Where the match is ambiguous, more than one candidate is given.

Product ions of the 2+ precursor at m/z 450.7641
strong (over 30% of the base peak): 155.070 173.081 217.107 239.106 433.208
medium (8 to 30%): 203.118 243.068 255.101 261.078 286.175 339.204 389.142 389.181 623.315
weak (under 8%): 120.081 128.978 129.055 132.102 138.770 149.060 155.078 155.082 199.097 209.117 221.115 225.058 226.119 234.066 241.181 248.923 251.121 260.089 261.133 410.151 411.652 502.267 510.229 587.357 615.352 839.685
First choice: YPQLLPGI, 60%
Fragment matches: 132.102 = y1+ +I, 286.175 = y3+ +PG, 389.181 = b3+ +YPQ, 502.267 = b4+ +L, 615.352 = b5+ +L, 587.357 = a5+

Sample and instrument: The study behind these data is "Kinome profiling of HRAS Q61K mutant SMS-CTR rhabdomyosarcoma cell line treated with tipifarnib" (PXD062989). The sample material stems from Homo sapiens. Sample details: strain: SMS-CTR; material: rhabdomyosarcoma cell line; genotype: HRAS Q61K mutant; extract: multiplexed kinase inhibitor bead enrichment. The enzyme used for digestion was trypsin. Peptides were fragmented with HCD and the spectra were recorded on Q Exactive HF.